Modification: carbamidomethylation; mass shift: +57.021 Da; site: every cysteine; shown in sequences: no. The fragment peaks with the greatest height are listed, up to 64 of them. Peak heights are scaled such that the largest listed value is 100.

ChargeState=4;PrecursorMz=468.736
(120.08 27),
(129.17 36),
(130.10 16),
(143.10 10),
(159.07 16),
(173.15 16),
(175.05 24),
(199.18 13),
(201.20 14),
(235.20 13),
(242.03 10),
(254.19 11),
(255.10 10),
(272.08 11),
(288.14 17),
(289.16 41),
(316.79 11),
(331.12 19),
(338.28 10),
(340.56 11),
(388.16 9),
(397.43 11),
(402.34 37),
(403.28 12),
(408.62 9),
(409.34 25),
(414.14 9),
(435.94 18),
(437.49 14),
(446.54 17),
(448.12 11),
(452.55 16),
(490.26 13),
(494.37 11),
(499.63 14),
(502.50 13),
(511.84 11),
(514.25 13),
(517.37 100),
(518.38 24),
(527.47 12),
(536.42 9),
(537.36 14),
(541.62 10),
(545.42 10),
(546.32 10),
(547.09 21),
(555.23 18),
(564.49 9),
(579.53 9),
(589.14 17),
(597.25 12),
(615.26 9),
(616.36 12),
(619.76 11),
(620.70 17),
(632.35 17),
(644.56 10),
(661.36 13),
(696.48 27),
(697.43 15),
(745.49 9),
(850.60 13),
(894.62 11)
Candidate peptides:
* SLHDQDPTKSFVDLNR, secure
Theoretical neutral mass: 1870.9173 Da | Explained intensity: 40% | Cleavages seen: 10 of 15 | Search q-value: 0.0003 | Protein: Aspartyl/glutamyl-tRNA(Asn/Gln) amidotransferase subunit B (gatB, A9VWZ8) | Location: 146-161 | Protein's organism: Methylorubrum extorquens | Precursor neutral mass: 1870.915 Da
Marked peaks:
(120.08 27) immonium F,
(129.17 36) ?,
(130.10 16) ?,
(143.10 10) ?,
(159.07 16) ?,
(173.15 16) a2,
(175.05 24) y1,
(199.18 13) ?,
(201.20 14) b2,
(235.20 13) ?,
(242.03 10) ?,
(254.19 11) ?,
(255.10 10) ?,
(272.08 11) ?,
(288.14 17) ?,
(289.16 41) y2,
(316.79 11) ?,
(331.12 19) ?,
(338.28 10) b3,
(340.56 11) ?,
(388.16 9) ?,
(397.43 11) b7^2,
(402.34 37) y3,
(403.28 12) y3 M+1,
(408.62 9) ?,
(409.34 25) ?,
(414.14 9) ?,
(435.94 18) ?,
(437.49 14) ?,
(446.54 17) ?,
(448.12 11) ?,
(452.55 16) ?,
(490.26 13) ?,
(494.37 11) ?,
(499.63 14) ?,
(502.50 13) ?,
(511.84 11) b9^2,
(514.25 13) ?,
(517.37 100) y4,
(518.38 24) y4 M+1,
(527.47 12) ?,
(536.42 9) ?,
(537.36 14) ?,
(541.62 10) ?,
(545.42 10) ?,
(546.32 10) ?,
(547.09 21) ?,
(555.23 18) ?,
(564.49 9) ?,
(579.53 9) ?,
(589.14 17) y10^2,
(597.25 12) ?,
(615.26 9) ?,
(616.36 12) y5,
(619.76 11) ?,
(620.70 17) ?,
(632.35 17) ?,
(644.56 10) ?,
(661.36 13) ?,
(696.48 27) b6,
(697.43 15) b6 M+1,
(745.49 9) y6-H2O,
(850.60 13) y7,
(894.62 11) ?

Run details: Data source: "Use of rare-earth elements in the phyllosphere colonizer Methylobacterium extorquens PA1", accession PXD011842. Sample source (organism): Methylorubrum extorquens PA1. Digestion of the proteins employed trypsin. Instrument: Orbitrap Fusion, HCD. Fragments were measured at unit resolution, so match them within 0.5 m/z.